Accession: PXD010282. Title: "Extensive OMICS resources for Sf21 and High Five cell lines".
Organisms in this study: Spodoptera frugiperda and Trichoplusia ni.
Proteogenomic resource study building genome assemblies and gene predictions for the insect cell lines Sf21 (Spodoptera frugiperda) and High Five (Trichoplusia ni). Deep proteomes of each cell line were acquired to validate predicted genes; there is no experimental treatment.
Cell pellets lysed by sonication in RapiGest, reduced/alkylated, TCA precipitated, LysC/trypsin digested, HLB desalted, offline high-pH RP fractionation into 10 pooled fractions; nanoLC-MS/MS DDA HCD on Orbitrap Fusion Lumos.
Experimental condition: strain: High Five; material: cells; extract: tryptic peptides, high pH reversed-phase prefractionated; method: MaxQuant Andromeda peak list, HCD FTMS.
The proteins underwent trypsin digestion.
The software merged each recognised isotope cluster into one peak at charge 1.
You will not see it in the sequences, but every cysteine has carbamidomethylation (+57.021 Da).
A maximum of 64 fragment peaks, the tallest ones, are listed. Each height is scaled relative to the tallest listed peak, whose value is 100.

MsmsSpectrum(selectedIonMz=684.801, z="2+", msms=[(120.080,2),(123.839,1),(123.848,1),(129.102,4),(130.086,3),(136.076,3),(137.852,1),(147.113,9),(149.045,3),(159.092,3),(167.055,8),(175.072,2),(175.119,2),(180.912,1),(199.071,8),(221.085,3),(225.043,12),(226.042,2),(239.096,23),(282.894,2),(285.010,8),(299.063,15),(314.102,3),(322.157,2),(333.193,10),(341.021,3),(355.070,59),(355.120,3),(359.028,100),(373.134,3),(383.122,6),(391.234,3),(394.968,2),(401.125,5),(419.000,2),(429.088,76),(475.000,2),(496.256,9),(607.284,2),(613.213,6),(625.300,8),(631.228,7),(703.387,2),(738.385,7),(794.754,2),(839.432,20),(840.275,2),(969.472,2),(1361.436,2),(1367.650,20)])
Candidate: [-17.0265]-QSDSETLEYWK, probability 99%
Mods: cyclisation to pyroglutamate on the N-terminus
Chemical formula: C61H85N13O23
Monoisotopic mass: 1367.5881 Da
Bonds covered: 9 of 10
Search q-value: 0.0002
Residues whose order the peaks leave open: Q1-S2
Fragment matches: 839.43 -> y6, 333.19 -> y2, 496.26 -> y3, 147.11 -> y1, 625.30 -> y4, 199.07 -> b2, 738.39 -> y5, 631.23 -> b6, 613.21 -> b6-H2O, 383.12 -> b4-H2O, 401.13 -> b4, 129.10 -> y1-H2O, 159.09 -> Imm-W, 130.09 -> y1-NH3, 373.13 -> a4, 314.10 -> b3, 136.08 -> Imm-Y, 607.28 -> y4-H2O